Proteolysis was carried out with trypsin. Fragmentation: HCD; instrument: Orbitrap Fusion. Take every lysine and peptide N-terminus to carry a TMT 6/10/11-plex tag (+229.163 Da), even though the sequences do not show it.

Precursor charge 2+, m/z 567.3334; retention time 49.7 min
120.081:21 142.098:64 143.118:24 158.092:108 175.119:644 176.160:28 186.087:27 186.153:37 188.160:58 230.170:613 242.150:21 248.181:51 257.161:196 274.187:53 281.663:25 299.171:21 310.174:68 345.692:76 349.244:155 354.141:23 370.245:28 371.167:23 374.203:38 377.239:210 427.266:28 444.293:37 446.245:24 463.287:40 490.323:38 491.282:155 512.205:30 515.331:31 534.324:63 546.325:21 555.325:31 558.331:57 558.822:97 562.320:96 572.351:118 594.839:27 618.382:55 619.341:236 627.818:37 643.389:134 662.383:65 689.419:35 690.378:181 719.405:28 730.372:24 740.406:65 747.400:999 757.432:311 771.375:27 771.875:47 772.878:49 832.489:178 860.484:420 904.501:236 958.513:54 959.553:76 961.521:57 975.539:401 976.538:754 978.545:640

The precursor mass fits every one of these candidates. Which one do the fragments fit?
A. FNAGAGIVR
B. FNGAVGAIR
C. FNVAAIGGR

Option: A; peptide: FNAGAGIVR. Matched b and y fragment ions: 15 for A, 8 for B and 6 for C.

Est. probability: 99%
Explained peaks: 175.119 -> y1 | 274.187 -> y2 | 444.293 -> y4 | 515.331 -> y5 | 572.351 -> y6 | 643.389 -> y7 | 757.432 -> y8 | 377.239 -> b1 | 491.282 -> b2 | 562.320 -> b3 | 619.341 -> b4 | 690.378 -> b5 | 747.400 -> b6 | 860.484 -> b7 | 959.553 -> b8 | 158.092 -> y1-NH3 | 257.161 -> y2-NH3 | 370.245 -> y3-NH3 | 427.266 -> y4-NH3 | 555.325 -> y6-NH3 | 740.406 -> y8-NH3 | 730.372 -> b6-NH3 | 349.244 -> a1 | 463.287 -> a2 | 534.324 -> a3 | 662.383 -> a5 | 719.405 -> a6 | 832.489 -> a7 | 558.331 -> precursor-H2O²⁺ | 558.822 -> precursor-NH3²⁺ | 186.087 -> int(NA) | 242.150 -> int(AGI) | 299.171 -> int(GAGI) | 120.081 -> imm F | 230.170 -> tag ion